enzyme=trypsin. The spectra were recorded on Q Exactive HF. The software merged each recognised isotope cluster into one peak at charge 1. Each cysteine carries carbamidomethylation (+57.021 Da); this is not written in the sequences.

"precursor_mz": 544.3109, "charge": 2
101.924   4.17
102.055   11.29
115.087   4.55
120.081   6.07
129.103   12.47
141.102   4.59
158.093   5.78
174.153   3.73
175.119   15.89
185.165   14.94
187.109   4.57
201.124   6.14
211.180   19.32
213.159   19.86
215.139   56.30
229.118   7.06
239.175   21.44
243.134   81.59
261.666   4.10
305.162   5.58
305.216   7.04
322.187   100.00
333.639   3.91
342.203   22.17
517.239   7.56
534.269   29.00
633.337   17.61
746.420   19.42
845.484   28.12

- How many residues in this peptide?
  The peptide is 9 residues long.

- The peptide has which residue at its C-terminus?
  R = arginine.

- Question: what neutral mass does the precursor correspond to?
  That works out to 1086.607 Da: (m/z − 1.00728) × 2.

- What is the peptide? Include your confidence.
  IEVLVPDFR, 99%

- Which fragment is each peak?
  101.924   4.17 unassigned
102.055   11.29 immonium E
115.087   4.55 unassigned
120.081   6.07 immonium F
129.103   12.47 unassigned
141.102   4.59 unassigned
158.093   5.78 y1-NH3+
174.153   3.73 unassigned
175.119   15.89 y1+
185.165   14.94 internal VL-CO
187.109   4.57 unassigned
201.124   6.14 internal EV-CO
211.180   19.32 unassigned
213.159   19.86 internal VL
215.139   56.30 a2+
229.118   7.06 internal EV
239.175   21.44 unassigned
243.134   81.59 b2+
261.666   4.10 unassigned
305.162   5.58 y2-NH3+
305.216   7.04 unassigned
322.187   100.00 y2+
333.639   3.91 unassigned
342.203   22.17 b3+
517.239   7.56 y4-NH3+
534.269   29.00 y4+
633.337   17.61 y5+
746.420   19.42 y6+
845.484   28.12 y7+

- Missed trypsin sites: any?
  It has none.

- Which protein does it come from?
  Lipoyl synthase (lipA, Q0KFE6), residues 175 to 183.